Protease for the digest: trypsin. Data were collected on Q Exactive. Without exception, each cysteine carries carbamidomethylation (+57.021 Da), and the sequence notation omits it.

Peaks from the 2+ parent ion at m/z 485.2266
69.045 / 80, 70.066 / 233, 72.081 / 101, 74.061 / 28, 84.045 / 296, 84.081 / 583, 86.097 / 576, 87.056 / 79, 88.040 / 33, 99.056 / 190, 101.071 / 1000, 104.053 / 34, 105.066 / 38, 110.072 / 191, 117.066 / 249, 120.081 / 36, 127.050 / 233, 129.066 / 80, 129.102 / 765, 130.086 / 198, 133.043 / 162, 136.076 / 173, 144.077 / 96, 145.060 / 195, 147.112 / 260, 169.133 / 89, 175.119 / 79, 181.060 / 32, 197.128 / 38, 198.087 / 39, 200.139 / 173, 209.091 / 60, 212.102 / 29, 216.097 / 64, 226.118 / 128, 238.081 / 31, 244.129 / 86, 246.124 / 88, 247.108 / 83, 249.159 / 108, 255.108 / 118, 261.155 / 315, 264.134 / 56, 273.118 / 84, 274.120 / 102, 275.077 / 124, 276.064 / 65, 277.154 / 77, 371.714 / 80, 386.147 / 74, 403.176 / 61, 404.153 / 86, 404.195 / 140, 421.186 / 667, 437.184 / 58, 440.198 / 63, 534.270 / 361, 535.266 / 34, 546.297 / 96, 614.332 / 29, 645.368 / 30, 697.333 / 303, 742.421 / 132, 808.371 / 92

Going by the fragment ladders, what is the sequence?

A precursor at m/z 485.2266 with charge 2+ means a neutral mass of 968.439 Da.

Reading from the C-terminal end, the y series starts at water plus a proton (19.018):
y1 147.112: +128.094 = K
y2 261.155: +114.043 = N
y3 421.186: +160.031 = C(+57.02)
y4 534.270: +113.084 = L/I
y5 697.333: +163.063 = Y
MH+ minus the last y ion: 272.11 = an unassigned stretch

Reading from the N-terminal end, the b series starts at a proton (1.007):
b2 145.060: +144.053 = a gap, perhaps G + S
b3 273.118: +128.058 = Q

Reading, N- to C-terminus: (144.053 Da)QYLCNK (unresolved stretches are given as masses). Read L as L or I.

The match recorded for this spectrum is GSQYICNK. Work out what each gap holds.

GS weighs 144.053, for the gap of 144.053.
The whole peptide comes to 968.439 Da, against 968.439 measured.

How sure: 0.99
Annotation: y1 (147.112), y2 (261.155), y3 (421.186), y4 (534.270), y5 (697.333), b2 (145.060), b3 (273.118), y1-H2O (129.102), y1-NH3 (130.086), y2-NH3 (244.129), y3-H2O (403.176), y6-NH3 (808.371), b2-H2O (127.050), b3-H2O (255.108), a2 (117.066), internal YIC (437.184), immonium Q-NH3 (84.045), immonium K-NH3 (84.081), immonium L/I (86.097), immonium N (87.056), immonium Q (101.071), immonium C(cam) (133.043), immonium Y (136.076)